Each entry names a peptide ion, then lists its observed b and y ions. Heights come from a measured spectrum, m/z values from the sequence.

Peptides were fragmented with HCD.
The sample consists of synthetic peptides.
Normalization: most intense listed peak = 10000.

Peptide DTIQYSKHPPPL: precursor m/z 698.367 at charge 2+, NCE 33
* 132.102:75 = y1
* 217.082:1692 = b2
* 229.155:3201 = y2
* 326.207:6484 = y3
* 330.166:637 = b3
* 423.260:10000 = y4
* 458.225:580 = b4
* 469.758:95 = y8²⁺
* 487.241:287 = b8²⁺
* 533.788:271 = y9²⁺
* 535.767:170 = b9²⁺
* 560.319:421 = y5
* 584.293:82 = b10²⁺
* 590.330:243 = y10²⁺
* 621.288:270 = b5
* 640.854:88 = y11²⁺
* 708.320:110 = b6
* 775.446:592 = y7
* 836.415:47 = b7
* 938.509:943 = y8
* 973.474:182 = b8
* 1066.568:395 = y9
* 1070.526:179 = b9
* 1167.579:40 = b10
* 1179.652:64 = y10

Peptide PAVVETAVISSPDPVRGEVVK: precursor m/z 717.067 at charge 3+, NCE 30
* 147.113:1716 = y1
* 169.097:10000 = b2
* 246.181:1247 = y2
* 268.166:8481 = b3
* 345.250:512 = y3
* 367.234:2367 = b4
* 442.272:2659 = y8²⁺
* 496.277:1785 = b5
* 531.314:227 = y5
* 548.311:1146 = y10²⁺
* 591.828:863 = y11²⁺
* 597.324:619 = b6
* 635.344:1799 = y12²⁺
* 668.361:1193 = b7
* 687.415:178 = y6
* 691.886:2384 = y13²⁺
* 741.420:2502 = y14²⁺
* 767.430:1276 = b8
* 776.938:2101 = y15²⁺
* 809.944:62 = b16²⁺
* 827.462:3672 = y16²⁺
* 880.514:260 = b9
* 883.536:2793 = y8
* 891.983:4766 = y17²⁺
* 902.976:178 = b18²⁺
* 941.518:4553 = y18²⁺
* 952.510:105 = b19²⁺
* 991.052:2898 = y19²⁺
* 998.563:165 = y9
* 1026.570:1589 = y20²⁺
* 1095.616:1788 = y10
* 1182.648:872 = y11
* 1269.680:2000 = y12
* 1382.764:1053 = y13
* 1481.832:312 = y14
* 1552.869:87 = y15
* 1653.917:70 = y16

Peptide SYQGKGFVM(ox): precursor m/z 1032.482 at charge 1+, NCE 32
* 251.103:3274 = b2
* 379.161:4954 = b3
* 436.183:4314 = b4
* 469.212:2112 = y4
* 564.278:2693 = b5
* 597.307:2861 = y5
* 621.299:6636 = b6
* 654.328:4529 = y6
* 768.367:10000 = b7
* 867.436:8125 = b8

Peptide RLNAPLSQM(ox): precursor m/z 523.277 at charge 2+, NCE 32
* 166.053:10000 = y1
* 270.192:249 = b2
* 276.666:973 = b5²⁺
* 294.112:1265 = y2
* 333.208:159 = b6²⁺
* 376.724:509 = b7²⁺
* 381.144:1606 = y3
* 384.235:1262 = b3
* 455.272:7119 = b4
* 494.228:110 = y4
* 552.325:789 = b5
* 591.281:1415 = y5
* 662.318:111 = y6
* 665.409:8530 = b6
* 752.441:5176 = b7
* 880.500:4829 = b8

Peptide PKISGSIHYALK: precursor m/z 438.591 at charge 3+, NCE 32
* 147.113:8589 = y1
* 226.155:6382 = b2
* 260.197:3721 = y2
* 316.182:2830 = y5²⁺
* 331.234:2412 = y3
* 339.239:2820 = b3
* 372.724:570 = y6²⁺
* 410.737:2480 = b8²⁺
* 416.240:732 = y7²⁺
* 444.751:1556 = y8²⁺
* 488.267:6196 = y9²⁺
* 492.269:2610 = b9²⁺
* 494.297:5811 = y4
* 527.788:2124 = b10²⁺
* 544.809:2266 = y10²⁺
* 570.325:1906 = b6
* 608.856:2078 = y11²⁺
* 631.356:5776 = y5
* 683.409:1278 = b7
* 744.440:772 = y6
* 820.468:1183 = b8
* 831.472:718 = y7
* 888.494:4141 = y8
* 975.526:10000 = y9
* 1088.610:610 = y10